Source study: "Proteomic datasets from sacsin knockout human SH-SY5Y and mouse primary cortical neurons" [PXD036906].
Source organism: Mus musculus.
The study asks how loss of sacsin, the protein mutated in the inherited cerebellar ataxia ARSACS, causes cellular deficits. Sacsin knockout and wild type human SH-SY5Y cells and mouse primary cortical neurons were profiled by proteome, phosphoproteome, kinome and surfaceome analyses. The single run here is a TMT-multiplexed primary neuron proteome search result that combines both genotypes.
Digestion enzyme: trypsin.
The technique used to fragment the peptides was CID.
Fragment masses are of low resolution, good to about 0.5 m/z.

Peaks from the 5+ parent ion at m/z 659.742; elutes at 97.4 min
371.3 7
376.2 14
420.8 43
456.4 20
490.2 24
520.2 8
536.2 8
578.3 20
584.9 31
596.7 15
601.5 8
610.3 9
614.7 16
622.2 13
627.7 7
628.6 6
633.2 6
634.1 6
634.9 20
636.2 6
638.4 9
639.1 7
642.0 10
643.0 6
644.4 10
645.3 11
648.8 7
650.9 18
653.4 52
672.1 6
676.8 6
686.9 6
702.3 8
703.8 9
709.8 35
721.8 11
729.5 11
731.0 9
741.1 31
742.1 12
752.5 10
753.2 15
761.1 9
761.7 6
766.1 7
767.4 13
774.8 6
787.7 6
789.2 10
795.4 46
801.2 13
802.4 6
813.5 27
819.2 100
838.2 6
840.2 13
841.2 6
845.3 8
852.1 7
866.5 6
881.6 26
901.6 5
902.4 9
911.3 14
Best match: [TMT6plex]-AYNYVAQEVDGYHAFQTLTQIYNK[TMT6plex], 99%
Molecular formula: C146[13C]8H226N34[15N]2O44 | Calculated mass: 3293.6763 Da | Share of listed intensity explained: 47% | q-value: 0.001 | Organism: Mus musculus | Measured neutral mass: 3293.674 Da | Residues whose order the peaks leave open: A1-N3, Q7-E8, V9-I21
Assigned peaks:
- y(1), 376.2
- b(5)++, 420.8
- y(2), 490.2
- b(3), 578.3
- b(8)++, 584.9
- y(3), 653.4
- y(16)+++, 709.8
- b(4), 741.1
- b(4) isotope, 742.1
- y(18)+++, 795.4
- y(19)+++, 819.2
- b(5), 840.2
- b(5) isotope, 841.2
- b(6), 911.3